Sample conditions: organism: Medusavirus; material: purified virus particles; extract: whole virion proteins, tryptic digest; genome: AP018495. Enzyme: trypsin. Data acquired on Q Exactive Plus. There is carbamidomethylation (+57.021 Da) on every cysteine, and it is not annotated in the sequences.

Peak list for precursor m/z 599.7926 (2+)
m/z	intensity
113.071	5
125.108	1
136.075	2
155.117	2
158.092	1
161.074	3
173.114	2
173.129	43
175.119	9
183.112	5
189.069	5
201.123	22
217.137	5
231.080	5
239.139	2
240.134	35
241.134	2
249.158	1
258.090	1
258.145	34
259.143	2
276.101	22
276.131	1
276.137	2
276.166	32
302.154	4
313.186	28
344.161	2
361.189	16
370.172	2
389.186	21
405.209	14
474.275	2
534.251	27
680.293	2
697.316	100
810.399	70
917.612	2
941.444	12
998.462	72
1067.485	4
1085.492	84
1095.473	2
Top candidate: ISGMIYEETR, 0.99
Error: +0.6 ppm; Matched intensity: 91%; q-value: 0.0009
Assigned peaks:
y(1)	175.12
y(2)	276.17
y(3)	405.21
y(4)	534.25
y(5)	697.32
y(6)	810.40
y(7)	941.44
y(8)	998.46
y(9)	1085.49
b(2)	201.12
b(3)	258.15
b(4)	389.19
y(1)-NH3	158.09
y(2)-NH3	259.14
y(5)-NH3	680.29
y(9)-H2O	1067.49
b(2)-H2O	183.11
b(3)-H2O	240.13
a(2)	173.13
a(4)	361.19
int. GM-CO	161.07
int. GM	189.07
int. SGM-H2O	258.09
int. SGM	276.10
int. GMI	302.15
imm Y	136.08